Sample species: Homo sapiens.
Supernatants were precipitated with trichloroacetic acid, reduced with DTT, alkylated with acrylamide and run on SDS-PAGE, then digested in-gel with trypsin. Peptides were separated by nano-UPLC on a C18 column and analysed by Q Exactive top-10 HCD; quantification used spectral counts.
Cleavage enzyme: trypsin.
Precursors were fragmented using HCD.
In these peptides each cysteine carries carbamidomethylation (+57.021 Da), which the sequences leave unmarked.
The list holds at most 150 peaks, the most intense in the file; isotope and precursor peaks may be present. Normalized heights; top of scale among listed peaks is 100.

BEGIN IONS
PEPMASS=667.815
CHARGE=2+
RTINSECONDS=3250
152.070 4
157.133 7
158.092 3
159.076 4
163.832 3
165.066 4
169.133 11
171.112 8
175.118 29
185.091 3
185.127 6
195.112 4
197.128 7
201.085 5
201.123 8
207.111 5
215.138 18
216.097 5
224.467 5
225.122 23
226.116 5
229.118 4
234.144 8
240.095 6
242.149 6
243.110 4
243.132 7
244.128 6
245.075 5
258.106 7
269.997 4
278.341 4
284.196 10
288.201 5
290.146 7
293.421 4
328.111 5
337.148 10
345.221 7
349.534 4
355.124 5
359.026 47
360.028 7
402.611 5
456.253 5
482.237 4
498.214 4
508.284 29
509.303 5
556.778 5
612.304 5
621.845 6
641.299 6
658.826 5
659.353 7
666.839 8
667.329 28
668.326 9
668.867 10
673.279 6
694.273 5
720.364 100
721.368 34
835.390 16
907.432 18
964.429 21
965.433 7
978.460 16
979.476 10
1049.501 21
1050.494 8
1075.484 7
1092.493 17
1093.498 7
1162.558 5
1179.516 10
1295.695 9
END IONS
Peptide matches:
1. [Acetyl]-LSQEDPDYGIR (0.99)
Formula: C57H87N15O22 | Intensity explained: 46% | Protein: Catalase (CAT, P04040) | Residues: 253-263 | Order not fixed by the main ion series: P6-D7
Peak assignments: y1 +R at 175.118, y2 +I at 288.201, y3 +G at 345.221, y4 +Y at 508.284, y6 +PD at 720.364, y7 +D at 835.390, y8 +E at 964.429, y9 +Q at 1092.493, y10 +S at 1179.516, b2 +[Acetyl]-LS at 243.132, y1-NH3 at 158.092, b2-H2O at 225.122, a2 at 215.138, int GI at 171.112, int SQ at 216.097, int QE-H2O at 240.095, int ED at 245.075, int QE at 258.106, int DPD at 328.111, y6 13C at 721.368, y8 13C at 965.433, y9 13C at 1093.498